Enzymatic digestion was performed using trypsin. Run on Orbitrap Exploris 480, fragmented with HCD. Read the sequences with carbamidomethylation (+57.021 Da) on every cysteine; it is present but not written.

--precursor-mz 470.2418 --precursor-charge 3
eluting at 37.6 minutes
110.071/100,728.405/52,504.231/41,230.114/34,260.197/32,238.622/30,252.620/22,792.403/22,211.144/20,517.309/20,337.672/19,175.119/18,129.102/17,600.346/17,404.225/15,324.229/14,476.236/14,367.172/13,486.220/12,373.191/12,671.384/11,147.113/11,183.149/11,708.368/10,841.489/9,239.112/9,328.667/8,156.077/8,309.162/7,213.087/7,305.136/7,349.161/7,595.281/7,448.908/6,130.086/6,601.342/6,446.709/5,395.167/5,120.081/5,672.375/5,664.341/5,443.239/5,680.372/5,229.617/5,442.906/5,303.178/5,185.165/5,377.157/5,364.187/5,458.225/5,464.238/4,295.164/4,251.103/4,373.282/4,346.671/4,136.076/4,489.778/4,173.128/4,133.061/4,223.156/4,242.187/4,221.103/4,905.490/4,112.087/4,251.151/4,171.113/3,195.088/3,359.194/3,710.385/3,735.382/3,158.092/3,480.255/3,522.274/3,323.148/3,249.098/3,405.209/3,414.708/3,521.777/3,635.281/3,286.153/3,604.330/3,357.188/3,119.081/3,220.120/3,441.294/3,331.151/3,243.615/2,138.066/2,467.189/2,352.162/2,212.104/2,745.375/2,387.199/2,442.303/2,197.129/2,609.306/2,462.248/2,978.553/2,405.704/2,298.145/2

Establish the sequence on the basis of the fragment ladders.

Precursor m/z 470.2418 at 3+ works out to 1407.704 Da neutral mass.

Reading the y ions from the C-terminus, with water plus a proton (19.018) as the start:
y1 175.119: +156.101 = R
y2 303.178: +128.059 = Q
y3 404.225: +101.047 = T
y4 517.309: +113.084 = L/I
y5 664.341: +147.032 = M(+15.99)
y6 735.382: +71.041 = A
y7 792.403: +57.021 = G
y8 905.490: +113.087 = L/I
From the end of the y ladder to the whole peptide (MH+): 503.22 = an open gap

In the b series, reading runs from the N-terminus and begins at a proton (1.007):
b2 239.112: +238.105 = a gap that may be H + T (this step gives no order)
b3 367.172: +128.060 = Q
b4 504.231: +137.059 = H
b? 745.375: +241.144 = a gap that may be L/I + Q (this step gives no order)

So far the sequence reads <gap 238.105>QHLGAM[+15.9949]LTQR, with masses in place of the unread parts. L = Leu or Ile.

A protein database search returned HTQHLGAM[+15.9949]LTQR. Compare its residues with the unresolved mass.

- HT: calculated 238.107, observed 238.105
The whole peptide comes to 1407.704 Da, against 1407.704 measured.

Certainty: high
Explained peaks:
175.119,y1
303.178,y2
404.225,y3
517.309,y4
664.341,y5
735.382,y6
792.403,y7
905.490,y8
521.777,y9(2+)
239.112,b2
367.172,b3
504.231,b4
252.620,b4(2+)
309.162,b5(2+)
337.672,b6(2+)
745.375,b7
373.191,b7(2+)
446.709,b8(2+)
158.092,y1-17
286.153,y2-17
387.199,y3-17
600.346,y5-64
671.384,y6-64
728.405,y7-64
841.489,y8-64
978.553,y9-64
489.778,y9-64(2+)
221.103,b2-18
349.161,b3-18
486.220,b4-18
243.615,b4-18(2+)
328.667,b6-18(2+)
364.187,b7-18(2+)
476.236,a4
448.908,precursor-64(3+)
464.238,precursor-18(3+)
171.113,int(LG)
212.104,int(TQ-18)
223.156,int(HL-28)
230.114,int(TQ)
251.151,int(HL)
480.255,int(TQHL)
110.071,imm. H
112.087,imm. R-17
522.274,y9(2+) 13C